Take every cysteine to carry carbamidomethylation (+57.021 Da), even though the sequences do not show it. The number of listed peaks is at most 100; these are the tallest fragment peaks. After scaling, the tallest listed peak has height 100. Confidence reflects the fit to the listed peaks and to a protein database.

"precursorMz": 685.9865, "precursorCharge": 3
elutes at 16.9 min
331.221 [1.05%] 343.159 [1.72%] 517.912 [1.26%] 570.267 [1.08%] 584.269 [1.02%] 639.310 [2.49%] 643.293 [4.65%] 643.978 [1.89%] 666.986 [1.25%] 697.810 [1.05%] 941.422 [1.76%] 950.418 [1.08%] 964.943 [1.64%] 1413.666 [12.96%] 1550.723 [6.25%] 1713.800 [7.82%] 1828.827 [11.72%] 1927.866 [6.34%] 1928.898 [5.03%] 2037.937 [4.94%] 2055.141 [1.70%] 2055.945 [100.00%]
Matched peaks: 331.221 (y2), 343.159 (b4), 643.293 (b6), 697.810 (b13++), 941.422 (b17++), 1413.666 (y12), 1550.723 (y13), 1713.800 (y14), 1828.827 (y15), 1927.866 (y16), 2055.945 (precursor)
Call: GAVDYHHSEGLVETDDRR, 90%
Calculated mass: 2054.9406 Da
Error: -1.4 ppm
Intensity explained: 87%
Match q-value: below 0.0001
Species: Caulobacter vibrioides
Measured neutral mass: 2054.938 Da

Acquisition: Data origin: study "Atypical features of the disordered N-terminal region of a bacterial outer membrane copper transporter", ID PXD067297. organism=Caulobacter vibrioides NA1000. Experimental condition: strain: NA1000; medium: PYE. Digested with trypsin. These spectra were measured on timsTOF Pro.